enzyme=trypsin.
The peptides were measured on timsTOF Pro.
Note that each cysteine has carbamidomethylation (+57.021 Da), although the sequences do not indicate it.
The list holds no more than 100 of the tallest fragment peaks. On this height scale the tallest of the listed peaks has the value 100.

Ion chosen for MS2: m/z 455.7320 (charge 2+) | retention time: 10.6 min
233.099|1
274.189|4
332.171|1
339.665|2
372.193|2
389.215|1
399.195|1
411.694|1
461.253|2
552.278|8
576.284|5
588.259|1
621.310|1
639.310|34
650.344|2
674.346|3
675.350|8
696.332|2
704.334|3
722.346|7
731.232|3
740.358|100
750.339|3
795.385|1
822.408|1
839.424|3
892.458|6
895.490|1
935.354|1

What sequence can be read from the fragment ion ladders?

Precursor: m/z 455.7320; charge: 2+; neutral mass: 909.449 Da.

Take water plus a proton (19.018) as the start and read the y series from the C-terminus:
y2 274.189: +255.171 = tentatively R + V, order unknown
y3 389.215: +115.026 = D
y4 552.278: +163.063 = Y
y5 639.310: +87.032 = S
y6 740.358: +101.048 = T
y7 839.424: +99.066 = V
Going from the last y ion to the whole peptide (MH+): 71.03 = A

Together the steps give AVTSYD[255.171], with each open stretch written as its mass.

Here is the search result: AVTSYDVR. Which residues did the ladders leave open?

255.171: VR, 255.170 by calculation
The whole peptide comes to 909.456 Da, against 909.449 measured.

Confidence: 0.99
What each peak is: 740.358 = y6; 639.310 = y5; 552.278 = y4; 722.346 = y6-18; 274.189 = y2; 839.424 = y7; 389.215 = y3